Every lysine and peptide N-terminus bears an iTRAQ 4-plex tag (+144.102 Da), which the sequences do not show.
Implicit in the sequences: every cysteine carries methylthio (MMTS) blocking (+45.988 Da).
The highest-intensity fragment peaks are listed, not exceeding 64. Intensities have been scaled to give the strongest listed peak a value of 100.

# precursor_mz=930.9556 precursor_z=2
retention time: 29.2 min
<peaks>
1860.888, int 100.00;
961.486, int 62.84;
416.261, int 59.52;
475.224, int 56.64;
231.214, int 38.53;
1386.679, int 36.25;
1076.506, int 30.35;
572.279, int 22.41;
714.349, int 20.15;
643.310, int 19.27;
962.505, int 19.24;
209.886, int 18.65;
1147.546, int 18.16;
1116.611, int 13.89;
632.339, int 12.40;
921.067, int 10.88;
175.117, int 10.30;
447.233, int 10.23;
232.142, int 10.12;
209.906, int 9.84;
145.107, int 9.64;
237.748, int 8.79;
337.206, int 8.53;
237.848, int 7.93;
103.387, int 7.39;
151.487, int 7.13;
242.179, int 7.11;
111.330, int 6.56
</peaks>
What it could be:
- SENPAAAN[+0.9840]SLETDGLAR | 0.98
PTMs: deamidation on N8
Mass error: -0.9 ppm
Explained intensity: 74%
Cleavages seen: 10 of 16
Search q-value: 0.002
Observed mass: 1859.897 Da
Residues whose order the peaks leave open: E2-N3, S9-E11, T12-D13, G14-A16
Peaks accounted for: 175.117 (y1); 416.261 (y4); 632.339 (y6); 961.486 (y9); 1076.506 (y10); 1147.546 (y11); 1386.679 (y14); 232.142 (b1); 475.224 (b3); 572.279 (b4); 643.310 (b5); 714.349 (b6); 447.233 (a3); 1860.888 (p); 145.107 (tag ion)

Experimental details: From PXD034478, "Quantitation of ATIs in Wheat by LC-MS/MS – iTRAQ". Species in the dataset: Triticum aestivum and Triticum turgidum subsp. durum. Conditions of this sample: material: wholemeal flour (grain); extract: total extractable protein (50% 1-propanol, Tris-HCl, DTT), tryptic peptides; itraq mix: control cultivar (114, 116) and ATI-silenced line (115, 117). For digestion, trypsin was used. Which instrument? Q Exactive HF.